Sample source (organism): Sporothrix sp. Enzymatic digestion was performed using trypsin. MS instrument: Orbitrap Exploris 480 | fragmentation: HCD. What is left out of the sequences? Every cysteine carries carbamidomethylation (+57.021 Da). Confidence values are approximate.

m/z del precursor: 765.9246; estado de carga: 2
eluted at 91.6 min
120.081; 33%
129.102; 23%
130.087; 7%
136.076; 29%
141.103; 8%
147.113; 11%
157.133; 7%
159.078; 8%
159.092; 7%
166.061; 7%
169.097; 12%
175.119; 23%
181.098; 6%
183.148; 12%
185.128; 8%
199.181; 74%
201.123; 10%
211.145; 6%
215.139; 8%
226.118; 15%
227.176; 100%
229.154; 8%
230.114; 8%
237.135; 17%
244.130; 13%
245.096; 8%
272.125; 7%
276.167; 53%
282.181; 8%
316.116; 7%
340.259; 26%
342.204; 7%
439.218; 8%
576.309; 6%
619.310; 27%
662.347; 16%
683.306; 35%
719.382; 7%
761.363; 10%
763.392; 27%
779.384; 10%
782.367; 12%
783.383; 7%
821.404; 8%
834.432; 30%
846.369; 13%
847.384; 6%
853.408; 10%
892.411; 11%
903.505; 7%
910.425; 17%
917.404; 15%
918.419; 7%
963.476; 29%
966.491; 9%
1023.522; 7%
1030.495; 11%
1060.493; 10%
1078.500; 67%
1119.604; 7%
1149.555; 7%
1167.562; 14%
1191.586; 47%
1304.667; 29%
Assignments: y1 +R at 175.119, y2 +T at 276.167, y6 at 662.347, y7 +T at 763.392, y8 +A at 834.432, y9 +E at 963.476, y10 +D at 1078.500, y11 +L at 1191.586, y12 +L at 1304.667, b2 +IL at 227.176, b3 +L at 340.259, y10-H2O at 1060.493, a2 at 199.181, AL-CO internal at 157.133, SA internal at 159.078, AL internal at 185.128, DEA internal at 316.116, LLD internal at 342.204
Top candidate: ILLLDEATSALDTR
ID confidence: 0.99
Other candidates: none found
Chemical formula: C66H115N17O24 | Theoretical neutral mass: 1529.8301 Da | Precursor mass error: +3.0 ppm | Cleavages seen: 9 of 13 | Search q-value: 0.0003 | Precursor neutral mass: 1529.835 Da | Stretches of unproven order: S9-D12